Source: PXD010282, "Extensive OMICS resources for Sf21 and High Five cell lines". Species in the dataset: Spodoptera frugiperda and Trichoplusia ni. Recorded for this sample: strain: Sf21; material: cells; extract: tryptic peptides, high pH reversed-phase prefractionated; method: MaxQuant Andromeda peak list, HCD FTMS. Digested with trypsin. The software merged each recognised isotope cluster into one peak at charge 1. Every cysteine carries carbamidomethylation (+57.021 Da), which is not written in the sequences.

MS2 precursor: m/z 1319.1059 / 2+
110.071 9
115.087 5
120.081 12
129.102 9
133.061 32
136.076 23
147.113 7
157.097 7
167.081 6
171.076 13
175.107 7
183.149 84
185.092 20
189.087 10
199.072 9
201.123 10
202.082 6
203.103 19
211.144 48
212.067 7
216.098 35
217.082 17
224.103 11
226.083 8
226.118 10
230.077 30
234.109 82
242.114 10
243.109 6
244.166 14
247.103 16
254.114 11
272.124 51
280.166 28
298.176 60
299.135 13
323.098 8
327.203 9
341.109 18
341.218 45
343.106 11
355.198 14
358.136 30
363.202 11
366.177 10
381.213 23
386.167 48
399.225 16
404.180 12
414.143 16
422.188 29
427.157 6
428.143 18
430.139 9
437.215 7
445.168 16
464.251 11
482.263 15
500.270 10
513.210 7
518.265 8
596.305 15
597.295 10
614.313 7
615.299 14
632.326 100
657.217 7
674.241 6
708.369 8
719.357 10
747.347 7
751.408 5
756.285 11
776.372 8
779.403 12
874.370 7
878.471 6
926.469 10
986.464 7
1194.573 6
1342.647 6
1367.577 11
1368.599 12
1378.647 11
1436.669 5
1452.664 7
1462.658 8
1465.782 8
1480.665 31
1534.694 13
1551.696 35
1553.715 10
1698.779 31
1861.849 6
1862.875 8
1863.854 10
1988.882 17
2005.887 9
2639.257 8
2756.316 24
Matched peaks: 110.071 [H immonium] | 120.081 [F immonium] | 133.061 [y1] | 136.076 [Y immonium] | 157.097 [internal SP-CO] | 167.081 [internal SP-H2O] | 171.076 [internal ST-H2O] | 175.107 [internal TT-CO] | 183.149 [internal PI-CO] | 185.092 [internal SP] | 189.087 [internal ST] | 201.123 [internal VT] | 202.082 [a2] | 203.103 [internal TT] | 211.144 [internal PI] | 212.067 [b2-H2O] | 216.098 [y2-H2O] | 217.082 [y2-NH3] | 224.103 [internal GSP-H2O] | 230.077 [b2] | 234.109 [y2] | 242.114 [internal GSP] | 243.109 [internal NQ] | 272.124 [internal GDV] | 280.166 [internal SPI-H2O] | 298.176 [internal SPI] | 341.109 [b3-NH3] | 355.198 [internal GSPI] | 358.136 [b3] | 366.177 [internal IDH] | 399.225 [internal PIST] | 404.180 [y4-H2O] | 422.188 [y4] | 427.157 [b4-H2O] | 428.143 [b4-NH3] | 437.215 [internal DHLA] | 445.168 [b4] | 500.270 [internal PISTT] | 614.313 [y6-H2O] | 615.299 [y6-NH3] | 632.326 [y6] | 657.217 [b7-NH3] | 674.241 [b7] | 719.357 [y7] | 756.285 [b8-NH3] | 776.372 [y8] | 1367.577 [b13] | 1452.664 [a14] | 1462.658 [b14-H2O] | 1480.665 [b14] | 1551.696 [b15] | 1698.779 [b16] | 1861.849 [b17] | 2005.887 [b19]
First choice: DNQSGGDVTQIDHLAFYGSPISTTN [99%]
PTMs: none
Explained intensity: 67%
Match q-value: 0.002